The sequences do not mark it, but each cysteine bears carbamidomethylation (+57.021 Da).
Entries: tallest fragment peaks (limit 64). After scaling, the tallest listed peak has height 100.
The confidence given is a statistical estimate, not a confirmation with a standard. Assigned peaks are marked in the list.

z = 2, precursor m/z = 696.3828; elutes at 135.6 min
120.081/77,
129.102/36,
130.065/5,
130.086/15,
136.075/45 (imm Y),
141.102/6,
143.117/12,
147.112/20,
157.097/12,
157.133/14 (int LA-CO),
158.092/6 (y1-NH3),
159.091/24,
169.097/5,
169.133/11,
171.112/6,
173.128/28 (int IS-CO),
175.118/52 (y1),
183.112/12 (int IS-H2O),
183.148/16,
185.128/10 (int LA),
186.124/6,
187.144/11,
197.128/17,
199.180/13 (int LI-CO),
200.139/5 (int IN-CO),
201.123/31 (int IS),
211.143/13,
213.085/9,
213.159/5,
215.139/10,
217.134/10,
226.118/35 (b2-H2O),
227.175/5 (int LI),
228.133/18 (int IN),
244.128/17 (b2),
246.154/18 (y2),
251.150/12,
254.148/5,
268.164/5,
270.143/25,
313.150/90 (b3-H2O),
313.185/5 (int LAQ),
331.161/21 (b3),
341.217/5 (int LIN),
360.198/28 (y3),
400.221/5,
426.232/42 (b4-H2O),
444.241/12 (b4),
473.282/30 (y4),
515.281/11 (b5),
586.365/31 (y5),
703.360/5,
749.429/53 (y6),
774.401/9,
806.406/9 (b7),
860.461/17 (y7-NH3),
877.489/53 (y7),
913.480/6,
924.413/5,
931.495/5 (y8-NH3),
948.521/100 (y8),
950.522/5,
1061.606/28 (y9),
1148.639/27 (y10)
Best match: (carb)-SISLAQYLINAR (99%)
Formula: C61H102N18O19
Theoretical neutral mass: 1390.7569 Da
Mass error: -4.2 ppm
Share of listed intensity explained: 68%
Bonds covered: 10 of 11
Precursor neutral mass: 1390.751 Da
Order not shown by the fragments: S1-I2

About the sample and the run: organism=Homo sapiens. Sample conditions: run type: fraction series; strain: HEK293; material: cells; dose: 1 mg peptide; fraction: 04. The peptide ions were fragmented by HCD.